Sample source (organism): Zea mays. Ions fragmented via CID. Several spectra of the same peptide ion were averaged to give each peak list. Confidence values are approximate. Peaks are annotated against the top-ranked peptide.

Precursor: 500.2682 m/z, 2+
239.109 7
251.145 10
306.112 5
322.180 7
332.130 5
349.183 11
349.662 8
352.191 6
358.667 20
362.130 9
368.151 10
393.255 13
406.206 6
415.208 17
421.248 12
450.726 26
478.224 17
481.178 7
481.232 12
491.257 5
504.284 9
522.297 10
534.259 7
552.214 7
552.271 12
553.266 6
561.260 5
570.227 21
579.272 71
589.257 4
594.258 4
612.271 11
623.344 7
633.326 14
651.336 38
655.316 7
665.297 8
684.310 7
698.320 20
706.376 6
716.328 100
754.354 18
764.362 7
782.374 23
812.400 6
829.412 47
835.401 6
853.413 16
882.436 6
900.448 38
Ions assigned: 716.328: y6, 579.272: y5, 829.412: y7, 651.336: b6, 900.448: y8, 450.726: y8²⁺, 782.374: b7, 358.667: y6²⁺, 698.320: y6-H2O, 478.224: y4, 415.208: y7²⁺, 853.413: b8, 633.326: b6-H2O, 393.255: a4, 481.232: int. LHTE, 421.248: b4, 349.183: y3, 522.297: b5, 368.151: int. HTE, 251.145: int. LH, 362.130: int. TEM, 504.284: b5-H2O, 349.662: y6-H2O²⁺, 623.344: a6, 239.109: int. HT, 322.180: int. ALH, 764.362: b7-H2O, 352.191: int. LHT, 835.401: b8-H2O, 882.436: y8-H2O, 406.206: y7-H2O²⁺, 561.260: y5-H2O, 491.257: p-H2O²⁺
ID: VALHTEMAK
How sure: 0.99
Other contenders: none close
Modified residues: none; Monoisotopic mass: 998.5219 Da; Cleavages seen: 8 of 8